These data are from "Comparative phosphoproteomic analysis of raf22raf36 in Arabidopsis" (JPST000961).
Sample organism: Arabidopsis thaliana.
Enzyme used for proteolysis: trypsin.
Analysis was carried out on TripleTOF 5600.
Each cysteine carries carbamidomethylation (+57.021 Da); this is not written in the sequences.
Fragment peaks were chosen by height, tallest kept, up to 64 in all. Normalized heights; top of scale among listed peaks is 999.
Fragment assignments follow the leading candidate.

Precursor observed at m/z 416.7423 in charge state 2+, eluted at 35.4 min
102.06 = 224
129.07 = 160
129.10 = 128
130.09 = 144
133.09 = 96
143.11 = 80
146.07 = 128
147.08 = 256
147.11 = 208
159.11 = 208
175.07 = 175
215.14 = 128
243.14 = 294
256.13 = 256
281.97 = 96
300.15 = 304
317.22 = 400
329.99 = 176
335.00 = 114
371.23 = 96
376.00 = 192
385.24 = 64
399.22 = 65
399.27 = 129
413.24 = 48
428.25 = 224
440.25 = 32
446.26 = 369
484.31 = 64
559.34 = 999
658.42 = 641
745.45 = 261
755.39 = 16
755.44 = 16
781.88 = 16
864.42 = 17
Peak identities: Imm-E (102.06) | y1-H2O (129.10) | y1-NH3 (130.09) | a2 (147.08) | y1 (147.11) | b2 (175.07) | internal LE-CO (215.14) | internal LE (243.14) | b3-H2O (256.13) | internal LEG (300.15) | y3 (317.22) | internal LEGL (413.24) | y4-H2O (428.25) | y4 (446.26) | y5 (559.34) | y6 (658.42) | y7 (745.45)
Best hit: SSVLEGLK (firm, 99%)
Modifications: none; Calculated monoisotopic mass: 831.4702 Da; Mass error: -0.2 ppm; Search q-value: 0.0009; Order not shown by the fragments: G6-L7